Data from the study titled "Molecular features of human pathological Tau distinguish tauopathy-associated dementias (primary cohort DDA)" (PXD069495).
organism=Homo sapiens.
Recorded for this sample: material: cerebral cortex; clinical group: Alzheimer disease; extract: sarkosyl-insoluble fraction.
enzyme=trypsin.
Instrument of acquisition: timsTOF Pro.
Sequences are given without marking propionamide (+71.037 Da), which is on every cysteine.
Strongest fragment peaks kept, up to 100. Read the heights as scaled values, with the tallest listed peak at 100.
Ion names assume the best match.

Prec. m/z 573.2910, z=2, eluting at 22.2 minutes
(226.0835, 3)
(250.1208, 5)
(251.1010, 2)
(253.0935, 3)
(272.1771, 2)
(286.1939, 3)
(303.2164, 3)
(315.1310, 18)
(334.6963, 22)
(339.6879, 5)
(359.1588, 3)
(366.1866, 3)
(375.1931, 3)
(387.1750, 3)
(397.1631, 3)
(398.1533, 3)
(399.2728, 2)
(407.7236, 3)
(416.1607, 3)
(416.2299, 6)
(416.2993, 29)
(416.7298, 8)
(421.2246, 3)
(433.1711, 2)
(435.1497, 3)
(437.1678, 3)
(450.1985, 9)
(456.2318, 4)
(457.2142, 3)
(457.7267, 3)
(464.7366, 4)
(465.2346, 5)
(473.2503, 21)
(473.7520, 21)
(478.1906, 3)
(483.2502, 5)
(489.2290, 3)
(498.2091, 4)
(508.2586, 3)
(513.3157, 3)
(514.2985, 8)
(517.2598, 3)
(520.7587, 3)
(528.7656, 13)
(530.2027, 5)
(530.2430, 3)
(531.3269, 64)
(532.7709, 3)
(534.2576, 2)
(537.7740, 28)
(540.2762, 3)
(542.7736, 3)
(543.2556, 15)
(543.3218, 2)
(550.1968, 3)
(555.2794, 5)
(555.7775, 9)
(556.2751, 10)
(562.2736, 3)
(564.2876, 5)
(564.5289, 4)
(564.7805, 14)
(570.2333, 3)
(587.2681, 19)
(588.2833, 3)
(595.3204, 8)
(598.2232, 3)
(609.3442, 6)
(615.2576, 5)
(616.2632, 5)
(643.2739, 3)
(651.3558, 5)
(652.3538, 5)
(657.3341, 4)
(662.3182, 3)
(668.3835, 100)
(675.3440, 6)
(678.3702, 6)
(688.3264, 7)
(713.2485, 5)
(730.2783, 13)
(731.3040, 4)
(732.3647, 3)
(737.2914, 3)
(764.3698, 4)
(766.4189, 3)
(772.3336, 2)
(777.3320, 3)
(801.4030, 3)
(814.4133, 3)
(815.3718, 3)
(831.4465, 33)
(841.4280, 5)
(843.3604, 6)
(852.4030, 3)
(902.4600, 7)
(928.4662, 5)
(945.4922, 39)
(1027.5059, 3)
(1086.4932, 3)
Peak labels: 253.0935 internal HD; 303.2164 y2; 315.1310 b3; 334.6963 y5(2+); 399.2728 y3-NH3; 416.1607 internal YHD; 416.2299 y6(2+); 416.2993 y3; 450.1985 a4; 464.7366 y7-NH3(2+); 473.2503 y7(2+); 473.7520 y7(2+) isotope; 478.1906 b4; 513.3157 y4-H2O; 514.2985 y4-NH3; 528.7656 y8-H2O(2+); 530.2027 internal NYHD; 531.3269 y4; 537.7740 y8(2+); 564.2876 parent-H2O(2+); 564.7805 parent-NH3(2+); 598.2232 b5-NH3; 615.2576 b5; 651.3558 y5-NH3; 668.3835 y5; 713.2485 b6-NH3; 730.2783 b6; 814.4133 y6-NH3; 815.3718 a7; 831.4465 y6; 843.3604 b7; 928.4662 y7-NH3; 945.4922 y7
Putative IDs: {"AENYHDIKR": 0.99}
Monoisotopic mass: 1144.5625 Da
Precursor mass error: +4.3 ppm
Cleavages seen: 7 of 8
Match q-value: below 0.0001
From protein: Spectrin beta chain, non-erythrocytic 1 (SPTBN1, Q01082)
Protein positions: 490-498
Observed mass: 1144.567 Da
Termini: one end was not made by the enzyme
Residues the ladder does not order: K8-R9